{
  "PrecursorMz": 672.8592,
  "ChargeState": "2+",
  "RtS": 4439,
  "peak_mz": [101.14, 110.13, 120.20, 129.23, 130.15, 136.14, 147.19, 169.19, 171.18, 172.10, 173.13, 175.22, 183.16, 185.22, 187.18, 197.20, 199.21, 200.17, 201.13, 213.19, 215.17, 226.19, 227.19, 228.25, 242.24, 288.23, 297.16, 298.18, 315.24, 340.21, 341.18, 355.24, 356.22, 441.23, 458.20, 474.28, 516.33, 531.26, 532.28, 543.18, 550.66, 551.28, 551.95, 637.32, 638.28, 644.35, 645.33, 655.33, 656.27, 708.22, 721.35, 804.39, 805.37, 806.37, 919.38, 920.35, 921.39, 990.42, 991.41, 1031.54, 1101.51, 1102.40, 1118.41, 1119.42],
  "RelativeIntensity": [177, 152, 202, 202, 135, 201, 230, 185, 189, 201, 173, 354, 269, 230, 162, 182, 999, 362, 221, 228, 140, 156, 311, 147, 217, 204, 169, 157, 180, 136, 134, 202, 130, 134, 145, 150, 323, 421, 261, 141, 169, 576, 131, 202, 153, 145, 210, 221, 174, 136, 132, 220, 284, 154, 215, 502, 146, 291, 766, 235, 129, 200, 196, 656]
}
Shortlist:
#1 LIQADC[Carbamidomethyl]LGWLR - high, 99%
Mods: carbamidomethylation on C6
Calculated mass: 1343.7020 Da
Error: +1.4 ppm
Bond coverage: 9 of 10
Precursor neutral mass: 1343.704 Da
Order not shown by the fragments: none
Annotated peaks:
mz,ion
175.22,y1
199.21,a2
227.19,b2
288.23,y2
355.24,b3
474.28,y3
531.26,y4
644.35,y5
804.39,y6
919.38,y7
990.42,y8
1101.51,y9-NH3
1118.41,y9

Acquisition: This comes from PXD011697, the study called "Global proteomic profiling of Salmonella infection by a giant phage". Sample from Salmonella phage SPN3US. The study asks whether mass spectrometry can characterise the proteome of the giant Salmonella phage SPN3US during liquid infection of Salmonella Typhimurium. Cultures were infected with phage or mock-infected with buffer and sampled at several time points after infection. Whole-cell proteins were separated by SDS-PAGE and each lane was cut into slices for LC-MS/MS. Sample details: material: cells; medium: M9CA medium with glucose. Protein digestion was performed with trypsin. Acquisition was done on Orbitrap Fusion Lumos. Low-resolution MS/MS; allow 0.5 m/z on fragment masses.